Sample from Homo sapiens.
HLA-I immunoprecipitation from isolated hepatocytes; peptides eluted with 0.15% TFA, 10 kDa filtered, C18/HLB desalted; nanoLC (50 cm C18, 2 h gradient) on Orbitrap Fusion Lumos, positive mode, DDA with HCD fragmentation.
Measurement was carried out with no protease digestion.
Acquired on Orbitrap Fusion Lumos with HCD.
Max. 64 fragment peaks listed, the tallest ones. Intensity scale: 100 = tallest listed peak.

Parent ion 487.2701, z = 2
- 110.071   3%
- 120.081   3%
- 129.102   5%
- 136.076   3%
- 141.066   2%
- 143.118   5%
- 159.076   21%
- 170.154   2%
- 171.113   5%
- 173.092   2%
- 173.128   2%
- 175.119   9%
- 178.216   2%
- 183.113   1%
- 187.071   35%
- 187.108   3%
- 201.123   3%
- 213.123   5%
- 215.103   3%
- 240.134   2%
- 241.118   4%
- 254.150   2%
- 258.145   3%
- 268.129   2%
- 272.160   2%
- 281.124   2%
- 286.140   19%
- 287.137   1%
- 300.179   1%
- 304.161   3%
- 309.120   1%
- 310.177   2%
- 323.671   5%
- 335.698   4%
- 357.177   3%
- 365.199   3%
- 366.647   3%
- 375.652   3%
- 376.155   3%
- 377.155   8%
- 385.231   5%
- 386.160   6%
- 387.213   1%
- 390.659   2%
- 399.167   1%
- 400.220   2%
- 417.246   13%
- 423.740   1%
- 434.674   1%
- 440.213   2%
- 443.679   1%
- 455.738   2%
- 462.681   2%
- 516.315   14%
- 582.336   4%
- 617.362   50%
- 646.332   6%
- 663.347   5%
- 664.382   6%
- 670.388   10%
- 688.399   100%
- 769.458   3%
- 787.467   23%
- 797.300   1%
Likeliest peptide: DAVATVIER (confidence 0.99)
Modified residues: none
Formula: C41H72N12O15
Monoisotopic mass: 972.5240 Da
Error: +1.7 ppm
Explained intensity: 74%
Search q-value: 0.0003
Species: Homo sapiens
Precursor neutral mass: 972.526 Da
Stretches of unproven order: D1-A2
Fragment annotation: {"143.118": "int. AV-CO", "159.076": "a2", "171.113": "int. AV", "173.092": "int. AT", "173.128": "int. TV-CO", "175.119": "y1", "183.113": "int. TV-H2O", "187.071": "b2", "201.123": "int. TV", "254.150": "int. VAT-H2O", "258.145": "a3", "268.129": "b3-H2O", "272.160": "int. VAT", "286.140": "b3", "287.137": "y2-NH3", "300.179": "y5-H2O(2+)", "304.161": "y2", "335.698": "y6-H2O(2+)", "357.177": "b4", "385.231": "y7-H2O(2+)", "400.220": "y3-NH3", "417.246": "y3", "440.213": "b5-H2O", "516.315": "y4", "617.362": "y5", "688.399": "y6", "769.458": "y7-H2O", "787.467": "y7"}